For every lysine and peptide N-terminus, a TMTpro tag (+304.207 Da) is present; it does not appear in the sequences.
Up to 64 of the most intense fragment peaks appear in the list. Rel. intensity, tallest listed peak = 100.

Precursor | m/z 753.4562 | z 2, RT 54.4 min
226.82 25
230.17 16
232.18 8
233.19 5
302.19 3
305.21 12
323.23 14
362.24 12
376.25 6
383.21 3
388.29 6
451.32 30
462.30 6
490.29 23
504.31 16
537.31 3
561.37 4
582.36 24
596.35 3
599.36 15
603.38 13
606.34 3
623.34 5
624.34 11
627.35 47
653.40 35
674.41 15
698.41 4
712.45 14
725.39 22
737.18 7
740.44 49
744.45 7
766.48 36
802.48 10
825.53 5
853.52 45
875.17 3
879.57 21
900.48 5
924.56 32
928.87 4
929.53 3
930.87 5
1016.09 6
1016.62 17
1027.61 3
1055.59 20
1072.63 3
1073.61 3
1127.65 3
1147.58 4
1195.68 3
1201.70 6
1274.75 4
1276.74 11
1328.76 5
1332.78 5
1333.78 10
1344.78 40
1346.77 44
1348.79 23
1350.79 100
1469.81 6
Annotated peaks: 451.32 -> y(1), 582.36 -> y(2), 653.40 -> y(3), 766.48 -> y(4), 879.57 -> y(5), 1016.62 -> y(6), 362.24 -> b(1), 490.29 -> b(2), 627.35 -> b(3), 740.44 -> b(4), 853.52 -> b(5), 924.56 -> b(6), 1055.59 -> b(7), 1127.65 -> y(7)-NH3, 462.30 -> a(2), 599.36 -> a(3), 712.45 -> a(4), 825.53 -> a(5), 1027.61 -> a(7), 744.45 -> prec-H2O^2, 305.21 -> cleaved tag
Potential peptides:
1. GQHLLAMK [0.99]
Formula: C55[13C]14H118N14[15N]4O16S
Calculated monoisotopic mass: 1504.9045 Da
Intensity explained: 48%
Bonds covered: 7 of 7
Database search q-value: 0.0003
Precursor neutral mass: 1504.898 Da
Order taken from the database: none

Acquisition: The proteins were cleaved with trypsin. Spectra were acquired on Orbitrap Fusion Lumos.